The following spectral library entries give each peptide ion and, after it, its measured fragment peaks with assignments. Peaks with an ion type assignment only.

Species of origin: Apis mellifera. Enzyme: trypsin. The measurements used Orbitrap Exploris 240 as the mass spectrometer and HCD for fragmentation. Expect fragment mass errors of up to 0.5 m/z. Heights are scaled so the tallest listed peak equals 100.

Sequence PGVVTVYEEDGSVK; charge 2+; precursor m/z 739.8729
127.18, 7 a2
129.21, 11 y1-H2O
136.14, 12 imm(Y)
147.19, 13 y1
155.16, 100 b2
226.22, 22 a3
254.26, 94 b3
325.33, 40 a4
333.28, 7 y3
353.25, 23 b4
390.32, 31 y4
391.30, 7 y4 M+1
436.33, 19 b5-H2O
505.35, 14 y5
535.38, 7 b6-H2O
634.36, 13 y6
635.33, 7 y6 M+1
763.42, 14 y7
926.52, 30 y8
927.49, 15 y8 M+1
1025.60, 12 y9
1026.58, 8 y9 M+1
1126.65, 23 y10
1127.59, 19 y10 M+1
1225.72, 12 y11
1226.75, 10 y11 M+1
Posterior probability: 0.99

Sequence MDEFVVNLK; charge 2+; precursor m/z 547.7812
120.17, 55 imm(F)
129.19, 36 y1-H2O
147.21, 41 y1
219.18, 65 a2
247.15, 100 b2
260.25, 30 y2
357.31, 23 y3-NH3
358.27, 24 b3-H2O
374.29, 57 y3
376.22, 52 b3
473.37, 47 y4
572.39, 33 y5
Posterior probability: 0.99

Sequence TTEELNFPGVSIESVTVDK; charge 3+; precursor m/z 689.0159
147.18, 36 y1
175.19, 67 a2
185.18, 57 b2-H2O
203.16, 37 b2
244.15, 35 y2-H2O
262.19, 91 y2
361.29, 36 y3
461.22, 49 b4
462.29, 83 y4
463.29, 29 y4 M+1
648.40, 69 y6
649.39, 33 y6 M+1
670.35, 36 b6-H2O
777.46, 100 y7
778.43, 50 y7 M+1
835.45, 44 b7
977.61, 78 y9
978.62, 44 y9 M+1
Posterior probability: 0.99

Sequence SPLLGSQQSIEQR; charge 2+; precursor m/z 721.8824
157.19, 35 a2
175.13, 22 y1
185.16, 56 b2
280.23, 21 b3-H2O
298.26, 71 b3
303.26, 28 y2
411.32, 17 b4
432.23, 14 y3
975.56, 20 y8
1032.61, 100 y9
1033.61, 40 y9 M+1
1145.72, 43 y10
1146.74, 28 y10 M+1
1258.82, 14 y11
Posterior probability: 0.99

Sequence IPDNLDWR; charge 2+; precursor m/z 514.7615
175.16, 18 y1
183.22, 46 a2
211.19, 21 b2
326.28, 18 b3
361.26, 100 y2
362.28, 17 y2 M+1
440.24, 10 b4
458.23, 25 y3-H2O or y7++
476.26, 14 y3
589.40, 14 y4
703.43, 32 y5
818.48, 51 y6
819.46, 19 y6 M+1
915.56, 30 y7
916.53, 19 y7 M+1
Posterior probability: 0.99